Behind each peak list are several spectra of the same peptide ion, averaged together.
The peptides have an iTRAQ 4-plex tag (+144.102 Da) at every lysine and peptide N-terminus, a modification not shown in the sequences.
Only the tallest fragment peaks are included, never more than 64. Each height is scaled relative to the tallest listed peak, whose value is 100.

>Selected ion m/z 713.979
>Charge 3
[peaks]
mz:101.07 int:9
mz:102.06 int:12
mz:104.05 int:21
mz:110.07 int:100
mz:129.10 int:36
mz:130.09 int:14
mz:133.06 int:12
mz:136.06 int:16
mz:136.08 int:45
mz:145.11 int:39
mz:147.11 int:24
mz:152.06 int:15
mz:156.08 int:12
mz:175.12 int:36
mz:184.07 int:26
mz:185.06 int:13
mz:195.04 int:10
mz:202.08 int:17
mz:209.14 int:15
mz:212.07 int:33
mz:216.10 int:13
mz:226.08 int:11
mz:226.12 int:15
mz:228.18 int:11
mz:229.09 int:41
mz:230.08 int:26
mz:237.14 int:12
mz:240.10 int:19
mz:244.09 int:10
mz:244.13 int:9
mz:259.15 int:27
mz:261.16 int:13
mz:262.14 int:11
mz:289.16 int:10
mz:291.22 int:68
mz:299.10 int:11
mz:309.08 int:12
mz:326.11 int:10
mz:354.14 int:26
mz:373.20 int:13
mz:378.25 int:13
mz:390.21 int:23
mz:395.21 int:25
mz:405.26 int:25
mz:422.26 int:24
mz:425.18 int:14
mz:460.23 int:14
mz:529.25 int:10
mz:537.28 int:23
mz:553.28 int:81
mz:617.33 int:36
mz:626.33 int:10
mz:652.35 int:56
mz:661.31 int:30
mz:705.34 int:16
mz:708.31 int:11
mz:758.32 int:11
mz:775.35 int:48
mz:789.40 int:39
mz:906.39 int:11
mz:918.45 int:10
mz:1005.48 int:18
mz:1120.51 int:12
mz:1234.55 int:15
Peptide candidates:
1. NNSSNNMNDSEHVYTNR, 99%
Calculated monoisotopic mass: 2138.9157 Da
Matched intensity: 61%
Bonds covered: 15 of 16
Order taken from the database: S4-N5
Identified fragments: 102.06 immonium E, 104.05 immonium M, 110.07 immonium H, 136.08 immonium Y, 145.11 whole tag, 175.12 y1, 184.07 NS-H2O internal, 202.08 NS internal, 209.14 HV-CO internal, 216.10 TN internal, 229.09 NN internal, 230.08 ND internal, 237.14 HV internal, 259.15 b1, 289.16 y2, 354.14 SEH internal, 373.20 b2, 390.21 y3, 395.21 y6^2+, 460.23 b3, 529.25 b4-H2O, 553.28 y4, 652.35 y5, 661.31 b5, 708.31 precursor-NH3^3+, 758.32 b6-NH3, 775.35 b6, 789.40 y6, 906.39 b7, 918.45 y7, 1005.48 y8, 1120.51 y9, 1234.55 y10

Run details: The biological material was derived from Plasmodium falciparum. Fragmentation used: HCD.